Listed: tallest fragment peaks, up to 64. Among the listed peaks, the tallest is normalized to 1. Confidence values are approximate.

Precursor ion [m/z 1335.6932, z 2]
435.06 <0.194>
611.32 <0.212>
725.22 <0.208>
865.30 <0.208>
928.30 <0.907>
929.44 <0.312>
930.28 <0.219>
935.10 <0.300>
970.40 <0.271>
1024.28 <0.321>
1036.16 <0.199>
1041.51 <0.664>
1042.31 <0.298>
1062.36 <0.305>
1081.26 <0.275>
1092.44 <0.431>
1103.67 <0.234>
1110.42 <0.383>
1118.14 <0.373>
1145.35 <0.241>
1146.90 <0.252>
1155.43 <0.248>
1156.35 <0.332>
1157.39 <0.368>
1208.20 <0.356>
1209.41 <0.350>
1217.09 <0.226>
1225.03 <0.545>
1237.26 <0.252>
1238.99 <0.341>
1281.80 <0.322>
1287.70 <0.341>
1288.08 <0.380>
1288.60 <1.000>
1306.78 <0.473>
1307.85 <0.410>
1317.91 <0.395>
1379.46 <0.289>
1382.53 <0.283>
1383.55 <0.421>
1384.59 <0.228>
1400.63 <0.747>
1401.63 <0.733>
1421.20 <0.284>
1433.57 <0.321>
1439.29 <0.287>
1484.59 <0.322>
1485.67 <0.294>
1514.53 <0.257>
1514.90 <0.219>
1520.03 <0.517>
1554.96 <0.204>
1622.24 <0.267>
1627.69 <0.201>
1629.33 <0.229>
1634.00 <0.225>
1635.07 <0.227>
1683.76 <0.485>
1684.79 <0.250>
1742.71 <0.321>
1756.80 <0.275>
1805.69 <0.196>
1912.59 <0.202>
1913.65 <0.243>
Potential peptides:
1. DIMYETYAGLILFVLAVFTSFEK, probability 0.90
Formula: C129H192N24O35S | Calculated mass: 2669.3703 Da | Mass error: +0.6 ppm | Explained intensity: 30% | Bonds covered: 8 of 22 | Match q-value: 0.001 | From protein: ER membrane protein complex subunit 5 (EMC5, P40540) | Organism: Saccharomyces cerevisiae | Measured neutral mass: 2669.372 Da | Residues the ladder does not order: D1-M3, Y4-A8, G9-L10, F13-V14, A16-F18, T19-K23
Identified fragments:
y5	611.32
a6	725.22
y8	928.30
y8 iso1	929.44
y9	1041.51
y20++	1156.35
b10	1157.39
y11	1287.70
b12	1383.55
b12 iso1	1384.59
y12	1400.63
y12 iso1	1401.63
y15	1683.76
y15 iso1	1684.79
b15	1742.71

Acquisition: The sample analysed here came from Saccharomyces cerevisiae. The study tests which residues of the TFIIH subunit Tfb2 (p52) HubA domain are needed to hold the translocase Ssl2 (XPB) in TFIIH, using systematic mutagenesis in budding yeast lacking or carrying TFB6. The proteins had been digested by trypsin. Data were collected on Orbitrap Eclipse. Fragment m/z values are accurate only to about 0.5.